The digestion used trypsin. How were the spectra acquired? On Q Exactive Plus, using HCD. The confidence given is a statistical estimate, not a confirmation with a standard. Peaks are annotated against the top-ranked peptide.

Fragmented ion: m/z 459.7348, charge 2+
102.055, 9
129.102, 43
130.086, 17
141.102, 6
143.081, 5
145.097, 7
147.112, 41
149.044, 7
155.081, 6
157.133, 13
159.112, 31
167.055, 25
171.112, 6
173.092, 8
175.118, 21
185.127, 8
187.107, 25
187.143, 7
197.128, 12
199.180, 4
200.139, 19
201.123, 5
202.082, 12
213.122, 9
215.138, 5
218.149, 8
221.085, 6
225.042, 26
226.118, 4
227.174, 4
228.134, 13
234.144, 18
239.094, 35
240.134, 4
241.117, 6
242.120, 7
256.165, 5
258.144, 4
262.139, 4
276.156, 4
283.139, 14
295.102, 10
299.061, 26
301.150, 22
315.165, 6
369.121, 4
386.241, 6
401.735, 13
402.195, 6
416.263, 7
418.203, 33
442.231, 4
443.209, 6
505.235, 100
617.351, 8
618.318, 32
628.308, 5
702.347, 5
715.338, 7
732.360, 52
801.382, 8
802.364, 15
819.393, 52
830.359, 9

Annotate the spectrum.
175.118 [y1], 418.203 [y4], 505.235 [y5], 618.318 [y6], 732.360 [y7], 819.393 [y8], 187.107 [b2], 301.150 [b3], 715.338 [y7-NH3], 801.382 [y8-H2O], 802.364 [y8-NH3], 283.139 [b3-H2O], 159.112 [a2], 200.139 [int(NL-CO)], 201.123 [int(LS)], 202.082 [int(SN)], 228.134 [int(NL)], 240.134 [int(LSG-H2O)], 258.144 [int(LSG)], 315.165 [int(SNL)], 402.195 [int(SNLS)], 102.055 [immonium E]

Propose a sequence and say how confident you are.
VSNLSGGER
Chance of being right: 99%

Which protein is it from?
ABC transporter domain-containing protein (AXG93_531s1170, A0A176VP08), residues 544 to 552.